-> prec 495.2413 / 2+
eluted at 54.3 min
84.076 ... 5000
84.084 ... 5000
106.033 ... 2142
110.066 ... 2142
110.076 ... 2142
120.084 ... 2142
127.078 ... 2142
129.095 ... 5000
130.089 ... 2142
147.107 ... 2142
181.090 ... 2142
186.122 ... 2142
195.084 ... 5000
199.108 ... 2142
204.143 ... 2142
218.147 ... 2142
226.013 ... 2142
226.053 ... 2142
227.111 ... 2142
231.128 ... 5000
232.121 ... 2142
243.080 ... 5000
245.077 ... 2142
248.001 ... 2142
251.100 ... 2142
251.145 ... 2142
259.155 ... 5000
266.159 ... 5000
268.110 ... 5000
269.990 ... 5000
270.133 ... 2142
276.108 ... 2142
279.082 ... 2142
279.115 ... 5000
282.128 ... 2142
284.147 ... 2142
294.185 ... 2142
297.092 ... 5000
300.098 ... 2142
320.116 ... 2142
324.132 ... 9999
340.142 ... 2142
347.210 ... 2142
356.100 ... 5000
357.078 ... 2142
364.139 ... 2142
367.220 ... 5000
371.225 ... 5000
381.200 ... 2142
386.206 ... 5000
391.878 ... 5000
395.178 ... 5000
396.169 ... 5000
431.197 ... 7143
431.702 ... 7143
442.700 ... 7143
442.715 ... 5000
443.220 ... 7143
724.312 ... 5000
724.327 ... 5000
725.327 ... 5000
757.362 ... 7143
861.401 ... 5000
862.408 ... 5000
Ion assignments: 294.185 = y2, 381.200 = y3, 724.327 = y7, 861.401 = y8, 431.197 = y8^2, 266.159 = b2, 130.089 = y1-NH3, 268.110 = b5-NH3^2, 340.142 = b7-NH3^2, 84.084 = immonium K-NH3, 431.702 = y8^2 13C, 862.408 = y8 13C
Rank 1: KHGNDGSFK (very likely, 90%)
Chemical formula: C42H64N14O14
Mass error: -4.6 ppm
Share of listed intensity explained: 22%
Bonds covered: 4 of 8
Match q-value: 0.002
Organism: Helicobacter pylori
Precursor neutral mass: 988.468 Da
Residues whose order the peaks leave open: G3-G6, F8-K9

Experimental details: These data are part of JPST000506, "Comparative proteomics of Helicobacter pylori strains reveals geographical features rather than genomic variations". Recorded for this sample: organism: Helicobacter pylori. The peptides come from proteins digested with trypsin.